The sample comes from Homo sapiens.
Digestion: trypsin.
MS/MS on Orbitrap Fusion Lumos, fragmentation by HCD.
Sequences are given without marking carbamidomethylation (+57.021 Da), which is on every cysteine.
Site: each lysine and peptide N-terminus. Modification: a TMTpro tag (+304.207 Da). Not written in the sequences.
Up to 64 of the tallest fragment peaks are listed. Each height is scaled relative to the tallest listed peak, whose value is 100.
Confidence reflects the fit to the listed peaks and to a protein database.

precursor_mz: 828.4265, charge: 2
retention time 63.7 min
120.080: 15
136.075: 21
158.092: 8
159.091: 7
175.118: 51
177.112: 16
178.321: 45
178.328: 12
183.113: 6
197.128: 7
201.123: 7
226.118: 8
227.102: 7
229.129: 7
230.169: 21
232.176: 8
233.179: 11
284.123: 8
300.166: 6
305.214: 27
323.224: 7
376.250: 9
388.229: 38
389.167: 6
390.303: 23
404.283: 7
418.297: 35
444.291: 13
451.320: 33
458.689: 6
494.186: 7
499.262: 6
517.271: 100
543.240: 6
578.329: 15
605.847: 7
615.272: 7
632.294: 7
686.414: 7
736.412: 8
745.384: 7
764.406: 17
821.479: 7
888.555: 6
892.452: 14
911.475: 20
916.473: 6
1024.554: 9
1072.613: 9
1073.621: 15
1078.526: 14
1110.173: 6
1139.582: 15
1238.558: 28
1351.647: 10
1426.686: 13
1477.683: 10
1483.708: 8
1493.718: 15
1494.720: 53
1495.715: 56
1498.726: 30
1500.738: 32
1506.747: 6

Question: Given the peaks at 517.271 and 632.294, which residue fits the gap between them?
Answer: Taking the difference yields 115.023, in agreement with aspartate (D), residue mass 115.027.

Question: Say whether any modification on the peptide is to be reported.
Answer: No.

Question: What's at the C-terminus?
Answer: It is arginine (R).

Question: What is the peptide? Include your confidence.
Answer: LCWFLDEAAAR (confidence 0.99)

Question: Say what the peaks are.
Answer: 120.080 immonium F, 158.092 y1-NH3, 159.091 immonium W, 175.118 y1, 229.129 y2-NH3, 300.166 y3-NH3, 305.214 whole tag, 388.229 y4, 390.303 a1, 418.297 b1, 494.186 int CWF, 499.262 y5-H2O, 517.271 y5, 578.329 b2, 615.272 y6-NH3, 632.294 y6, 736.412 a3, 745.384 y7, 764.406 b3, 892.452 y8, 911.475 b4, 1024.554 b5, 1078.526 y9, 1139.582 b6, 1238.558 y10

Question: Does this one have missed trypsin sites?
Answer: No.

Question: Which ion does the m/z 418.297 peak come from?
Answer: The ion b1 accounts for m/z 418.297: the first residue (L), charge 1+.

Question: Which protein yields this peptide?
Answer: 6-phosphogluconolactonase (PGLS, O95336), residues 236 to 246.